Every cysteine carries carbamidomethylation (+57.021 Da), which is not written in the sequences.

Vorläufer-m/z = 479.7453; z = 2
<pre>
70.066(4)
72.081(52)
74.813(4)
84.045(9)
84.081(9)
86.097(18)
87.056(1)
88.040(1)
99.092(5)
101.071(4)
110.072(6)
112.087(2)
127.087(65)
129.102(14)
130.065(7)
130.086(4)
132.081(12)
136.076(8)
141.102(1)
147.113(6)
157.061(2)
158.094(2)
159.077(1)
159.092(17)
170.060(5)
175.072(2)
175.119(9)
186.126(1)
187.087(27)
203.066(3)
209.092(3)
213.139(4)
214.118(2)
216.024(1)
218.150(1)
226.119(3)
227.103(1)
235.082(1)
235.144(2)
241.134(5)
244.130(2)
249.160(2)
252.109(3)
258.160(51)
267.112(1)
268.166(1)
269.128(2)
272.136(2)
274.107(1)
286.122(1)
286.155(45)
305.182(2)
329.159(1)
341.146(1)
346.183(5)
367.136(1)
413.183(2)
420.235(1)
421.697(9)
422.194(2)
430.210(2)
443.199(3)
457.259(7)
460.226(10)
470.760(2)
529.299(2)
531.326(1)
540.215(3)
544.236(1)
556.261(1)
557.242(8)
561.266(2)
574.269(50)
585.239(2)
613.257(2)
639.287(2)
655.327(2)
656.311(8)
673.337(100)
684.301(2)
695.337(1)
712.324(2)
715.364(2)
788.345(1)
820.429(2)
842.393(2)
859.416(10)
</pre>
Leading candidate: VWVNNGNR (prob. 99%)
Mods: none
Mass error: -2.1 ppm
Cleavages seen: 6 of 7
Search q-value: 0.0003
Protein match: Uncharacterized protein (PBR_1732, D8DW11)
Taxon: Segatella baroniae
Measured neutral mass: 957.476 Da
Order not shown by the fragments: G6-N7
Peak annotations: y(1) 175.119, y(3) 346.183, y(4) 460.226, y(5) 574.269, y(6) 673.337, y(7) 859.416, y(7)++ 430.210, b(2) 286.155, y(1)-NH3 158.094, y(2)-NH3 272.136, y(3)-NH3 329.159, y(4)-NH3 443.199, y(5)-NH3 557.242, y(6)-NH3 656.311, y(7)-NH3 842.393, y(7)-NH3++ 421.697, a(2) 258.160, internal VN 214.118, immonium V 72.081, immonium N 87.056, immonium R-NH3 112.087, immonium W 159.092

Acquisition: In terms of species, the sample is from Segatella baroniae B14. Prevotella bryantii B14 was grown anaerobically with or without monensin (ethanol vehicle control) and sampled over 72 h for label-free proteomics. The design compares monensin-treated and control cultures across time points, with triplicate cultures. Protein digestion was performed with trypsin. Instrument = Q Exactive HF; fragmentation = HCD.